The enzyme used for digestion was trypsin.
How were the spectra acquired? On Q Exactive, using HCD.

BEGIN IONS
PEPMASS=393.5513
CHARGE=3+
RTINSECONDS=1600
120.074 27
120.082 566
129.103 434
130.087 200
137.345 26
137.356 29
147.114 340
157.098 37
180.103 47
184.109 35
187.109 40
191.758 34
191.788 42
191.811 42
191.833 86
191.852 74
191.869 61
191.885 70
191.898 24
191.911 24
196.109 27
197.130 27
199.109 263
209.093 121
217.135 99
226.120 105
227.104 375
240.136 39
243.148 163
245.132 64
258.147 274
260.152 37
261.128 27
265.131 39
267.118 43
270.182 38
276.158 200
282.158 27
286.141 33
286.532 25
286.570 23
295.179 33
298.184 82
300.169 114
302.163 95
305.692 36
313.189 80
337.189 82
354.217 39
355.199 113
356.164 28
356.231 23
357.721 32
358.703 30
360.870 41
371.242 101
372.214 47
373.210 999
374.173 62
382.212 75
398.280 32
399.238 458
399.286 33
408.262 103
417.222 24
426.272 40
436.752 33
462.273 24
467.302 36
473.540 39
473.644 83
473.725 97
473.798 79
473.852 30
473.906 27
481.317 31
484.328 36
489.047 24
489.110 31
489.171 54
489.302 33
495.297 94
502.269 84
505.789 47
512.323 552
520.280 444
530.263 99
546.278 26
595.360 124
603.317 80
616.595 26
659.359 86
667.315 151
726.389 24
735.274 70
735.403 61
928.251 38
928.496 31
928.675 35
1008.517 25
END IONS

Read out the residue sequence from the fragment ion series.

Since the precursor at m/z 393.5513 has charge 3+, its neutral mass is 1177.632 Da.

From a start of water plus a proton (19.018), the y ions read from the C-terminal end:
y1 147.114: +128.096 = K
y2 276.158: +129.044 = E
y3 373.210: +97.052 = P
y4 520.280: +147.070 = F
y5 667.315: +147.035 = M(+15.99)
From the last y ion up to MH+: 511.32 = an unassigned stretch

From a start of one proton (1.007), the b ions read from the N-terminal end:
b2 243.148: +242.141 = a gap that fits E + L/I, or K + N (order open)
b3 300.169: +57.021 = G
b4 399.238: +99.069 = V
b5 512.323: +113.085 = L/I
b6 659.359: +147.036 = M(+15.99)

That gives {242.141}GVLM[Oxidation]FPEK; these steps do not settle the rest. I and L are not distinguished.

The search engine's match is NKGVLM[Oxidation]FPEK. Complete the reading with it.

Gap 242.141 -> NK (242.138)
Total: 1177.617 Da calculated, 1177.632 Da from the precursor.

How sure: confident, 99%
Labelled peaks:
| m/z | ion |
|---|---|
| 120.082 | immonium F |
| 129.103 | y1-H2O |
| 130.087 | y1-NH3 |
| 147.114 | y1 |
| 157.098 | int GV |
| 187.109 | y3++ |
| 199.109 | int PE-CO |
| 209.093 | int PE-H2O |
| 217.135 | int FP-CO |
| 226.120 | b2-NH3 |
| 227.104 | int PE |
| 243.148 | b2 |
| 245.132 | int FP |
| 258.147 | y2-H2O |
| 261.128 | int LM[Oxidation] |
| 270.182 | int GVL |
| 276.158 | y2 |
| 282.158 | b3-H2O |
| 300.169 | b3 |
| 355.199 | y3-H2O |
| 356.164 | int FPE-H2O |
| 371.242 | a4 |
| 372.214 | precursor-CH4SO+++ |
| 373.210 | y3 |
| 374.173 | int FPE |
| 382.212 | b4-NH3 |
| 398.280 | int KGVL |
| 399.238 | b4 |
| 417.222 | int GVLM[Oxidation] |
| 484.328 | a5 |
| 495.297 | b5-NH3 |
| 502.269 | y4-H2O |
| 512.323 | b5 |
| 520.280 | y4 |
| 595.360 | b6-CH4SO |
| 603.317 | y5-CH4SO |
| 659.359 | b6 |
| 667.315 | y5 |